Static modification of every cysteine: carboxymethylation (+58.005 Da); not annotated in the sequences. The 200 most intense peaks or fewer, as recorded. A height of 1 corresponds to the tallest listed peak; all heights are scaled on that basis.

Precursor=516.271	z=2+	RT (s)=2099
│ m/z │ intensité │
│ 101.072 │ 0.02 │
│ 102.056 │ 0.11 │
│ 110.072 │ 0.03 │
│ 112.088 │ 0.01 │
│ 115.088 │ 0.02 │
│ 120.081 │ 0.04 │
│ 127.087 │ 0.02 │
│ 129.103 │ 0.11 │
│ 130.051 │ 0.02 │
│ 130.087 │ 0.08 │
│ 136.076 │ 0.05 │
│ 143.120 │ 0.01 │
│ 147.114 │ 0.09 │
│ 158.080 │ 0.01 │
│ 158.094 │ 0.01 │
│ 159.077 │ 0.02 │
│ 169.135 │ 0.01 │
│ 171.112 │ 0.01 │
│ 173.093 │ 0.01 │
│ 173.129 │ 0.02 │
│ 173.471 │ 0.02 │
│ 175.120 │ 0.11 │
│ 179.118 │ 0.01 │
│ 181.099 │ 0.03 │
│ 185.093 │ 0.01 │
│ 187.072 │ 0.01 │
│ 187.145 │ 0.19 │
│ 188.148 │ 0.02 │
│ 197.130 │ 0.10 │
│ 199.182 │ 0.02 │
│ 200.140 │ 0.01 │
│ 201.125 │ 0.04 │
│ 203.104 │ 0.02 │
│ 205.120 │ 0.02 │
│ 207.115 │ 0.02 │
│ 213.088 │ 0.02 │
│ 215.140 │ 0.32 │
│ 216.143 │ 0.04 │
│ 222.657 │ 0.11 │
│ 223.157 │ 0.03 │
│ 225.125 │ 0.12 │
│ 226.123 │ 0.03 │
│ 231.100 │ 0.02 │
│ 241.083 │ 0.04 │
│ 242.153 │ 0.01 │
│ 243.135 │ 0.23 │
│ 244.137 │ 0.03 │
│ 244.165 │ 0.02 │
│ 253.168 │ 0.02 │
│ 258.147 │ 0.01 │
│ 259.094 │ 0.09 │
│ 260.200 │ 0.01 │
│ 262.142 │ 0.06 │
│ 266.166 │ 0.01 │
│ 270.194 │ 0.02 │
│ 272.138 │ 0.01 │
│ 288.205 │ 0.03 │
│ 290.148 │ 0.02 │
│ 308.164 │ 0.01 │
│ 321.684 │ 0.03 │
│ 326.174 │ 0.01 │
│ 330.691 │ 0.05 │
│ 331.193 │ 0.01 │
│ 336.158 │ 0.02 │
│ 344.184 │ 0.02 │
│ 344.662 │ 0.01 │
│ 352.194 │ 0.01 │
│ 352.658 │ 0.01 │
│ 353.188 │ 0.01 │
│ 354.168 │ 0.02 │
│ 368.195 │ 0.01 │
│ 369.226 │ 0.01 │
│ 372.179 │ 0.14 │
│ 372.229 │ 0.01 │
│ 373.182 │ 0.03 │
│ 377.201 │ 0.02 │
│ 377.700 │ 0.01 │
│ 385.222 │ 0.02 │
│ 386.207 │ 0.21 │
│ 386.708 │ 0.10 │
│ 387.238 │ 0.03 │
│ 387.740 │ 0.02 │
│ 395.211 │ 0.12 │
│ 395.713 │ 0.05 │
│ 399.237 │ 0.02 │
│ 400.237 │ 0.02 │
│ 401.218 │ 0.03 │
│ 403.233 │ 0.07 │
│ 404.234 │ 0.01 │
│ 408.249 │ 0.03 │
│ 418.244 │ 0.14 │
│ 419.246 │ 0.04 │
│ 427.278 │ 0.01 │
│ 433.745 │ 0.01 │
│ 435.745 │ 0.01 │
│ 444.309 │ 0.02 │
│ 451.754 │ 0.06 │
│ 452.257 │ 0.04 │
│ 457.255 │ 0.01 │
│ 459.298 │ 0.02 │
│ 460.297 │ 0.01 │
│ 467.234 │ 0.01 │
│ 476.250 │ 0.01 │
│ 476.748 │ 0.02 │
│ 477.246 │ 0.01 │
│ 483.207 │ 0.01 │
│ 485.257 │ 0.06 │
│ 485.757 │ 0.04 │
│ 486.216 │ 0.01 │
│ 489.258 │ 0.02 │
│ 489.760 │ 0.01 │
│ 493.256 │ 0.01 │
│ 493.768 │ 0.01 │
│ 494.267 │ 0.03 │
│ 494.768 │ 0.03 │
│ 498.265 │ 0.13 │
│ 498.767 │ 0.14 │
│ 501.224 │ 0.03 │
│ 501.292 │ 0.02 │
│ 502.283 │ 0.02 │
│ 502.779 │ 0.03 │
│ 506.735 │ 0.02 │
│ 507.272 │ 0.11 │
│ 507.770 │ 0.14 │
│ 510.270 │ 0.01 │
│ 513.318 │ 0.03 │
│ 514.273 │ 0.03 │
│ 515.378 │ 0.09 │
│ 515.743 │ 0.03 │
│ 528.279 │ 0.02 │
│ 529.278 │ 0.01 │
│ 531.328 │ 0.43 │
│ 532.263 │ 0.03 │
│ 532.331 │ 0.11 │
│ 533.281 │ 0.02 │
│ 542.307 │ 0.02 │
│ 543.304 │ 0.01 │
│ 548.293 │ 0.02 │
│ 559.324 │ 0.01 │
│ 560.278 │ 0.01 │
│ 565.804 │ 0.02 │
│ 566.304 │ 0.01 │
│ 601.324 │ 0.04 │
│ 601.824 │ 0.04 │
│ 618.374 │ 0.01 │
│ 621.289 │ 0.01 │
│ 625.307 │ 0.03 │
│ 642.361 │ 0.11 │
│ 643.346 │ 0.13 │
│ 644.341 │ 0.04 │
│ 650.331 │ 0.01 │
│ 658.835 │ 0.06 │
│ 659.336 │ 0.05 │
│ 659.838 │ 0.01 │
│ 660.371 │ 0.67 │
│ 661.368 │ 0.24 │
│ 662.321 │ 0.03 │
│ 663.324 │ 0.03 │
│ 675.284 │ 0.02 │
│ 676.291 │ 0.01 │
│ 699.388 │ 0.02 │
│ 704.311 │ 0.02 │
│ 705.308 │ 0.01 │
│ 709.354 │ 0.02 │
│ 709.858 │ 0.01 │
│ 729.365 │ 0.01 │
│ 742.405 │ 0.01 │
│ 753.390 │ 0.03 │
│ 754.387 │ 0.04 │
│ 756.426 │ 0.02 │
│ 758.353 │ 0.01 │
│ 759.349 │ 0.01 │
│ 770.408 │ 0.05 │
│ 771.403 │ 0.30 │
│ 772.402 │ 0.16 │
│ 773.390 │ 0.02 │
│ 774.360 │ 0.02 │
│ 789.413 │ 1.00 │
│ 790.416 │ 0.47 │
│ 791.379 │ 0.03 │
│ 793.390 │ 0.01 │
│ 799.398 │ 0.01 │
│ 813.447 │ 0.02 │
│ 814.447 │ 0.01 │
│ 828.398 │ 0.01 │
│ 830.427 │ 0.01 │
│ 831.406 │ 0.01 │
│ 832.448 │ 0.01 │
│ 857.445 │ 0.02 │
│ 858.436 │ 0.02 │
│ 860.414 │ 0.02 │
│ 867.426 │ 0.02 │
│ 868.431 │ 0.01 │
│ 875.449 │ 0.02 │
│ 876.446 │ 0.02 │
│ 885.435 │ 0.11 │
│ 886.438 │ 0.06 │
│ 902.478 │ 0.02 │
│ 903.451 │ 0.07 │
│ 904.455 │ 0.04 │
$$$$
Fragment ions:
mz,ion
175.12,y1 +R
290.15,y2 +D
403.23,y3 +L
531.33,y4 +K
266.17,y4^2+
660.37,y5 +E
330.69,y5^2+
789.41,y6 +E
395.21,y6^2+
451.75,y7^2+ +L
243.14,b2 +EL
372.18,b3 +E
501.22,b4 +E
742.41,b6 +KL
158.09,y1-NH3
272.14,y2-H2O
385.22,y3-H2O
386.21,y3-NH3
513.32,y4-H2O
642.36,y5-H2O
643.35,y5-NH3
321.68,y5-H2O^2+
771.40,y6-H2O
225.13,b2-H2O
354.17,b3-H2O
483.21,b4-H2O
102.06,a1
215.14,a2
344.18,a3
507.27,parent-H2O^2+
231.10,internal-EE-CO
241.08,internal-EE-H2O
258.15,internal-EK
259.09,internal-EE
112.09,imm. R-NH3
216.14,a2 iso1
244.14,b2 iso1
331.19,y5^2+ iso1
373.18,b3 iso1
395.71,y6^2+ iso1
404.23,y3 iso1
452.26,y7^2+ iso1
507.77,parent-H2O^2+ iso1
532.33,y4 iso1
772.40,y6-H2O iso1
790.42,y6 iso1
Leading candidate: ELEEKLDR
Confidence: 0.99
Alternatives: none
Molecular formula: C43H74N12O17 | Share of listed intensity explained: 56% | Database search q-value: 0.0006

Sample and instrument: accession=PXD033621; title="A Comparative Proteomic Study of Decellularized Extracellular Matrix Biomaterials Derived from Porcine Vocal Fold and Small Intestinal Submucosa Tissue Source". In terms of species, the sample is from Sus scrofa. The proteins had been digested by trypsin. Spectrometer: Orbitrap Fusion.